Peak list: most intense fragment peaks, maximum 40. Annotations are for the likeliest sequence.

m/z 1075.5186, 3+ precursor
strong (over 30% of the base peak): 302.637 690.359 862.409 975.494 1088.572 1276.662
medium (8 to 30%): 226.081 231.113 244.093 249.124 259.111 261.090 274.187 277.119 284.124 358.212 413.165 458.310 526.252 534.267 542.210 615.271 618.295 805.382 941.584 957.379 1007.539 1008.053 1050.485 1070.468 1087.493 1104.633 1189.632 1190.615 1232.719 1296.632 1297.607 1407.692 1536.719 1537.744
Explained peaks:
y4+ 458.310
y8+ 941.584
y9+ +Y 1104.633
y10+ +K 1232.719
y17++ 1007.539
y22++ 1296.632
b2+ +EF 277.119
b2-H2O+ 259.111
b5-H2O+ 615.271
a2+ 249.124
Peptide: EFENLC[Carbamidomethyl]ESSDAGFLTYEKYEQLLGLLR
ID confidence: 0.90
Lower-ranked matches: none found
Modified residues: carbamidomethylation on C6 | Molecular formula: C144H218N34O48S | Theoretical neutral mass: 3223.5383 Da | Bonds covered: 7 of 26 | From protein: Ubiquitin carboxyl-terminal hydrolase MINDY (EmuJ_001011700, A0A068YJP6) | Position in protein: 269-295 | Taxon: Echinococcus multilocularis | Residues whose order the peaks leave open: E1-F2, E3-L5, C6-D10, A11-E17, E20-L23, G24-R27

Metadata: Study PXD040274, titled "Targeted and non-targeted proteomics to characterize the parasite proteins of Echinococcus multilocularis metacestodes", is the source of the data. Sample origin: Echinococcus multilocularis. The sample: material: metacestode vesicle tissue; method: nanoLC C18, Q Exactive, data-dependent label-free. Enzymatic digestion was performed using trypsin. Which fragmentation method? HCD.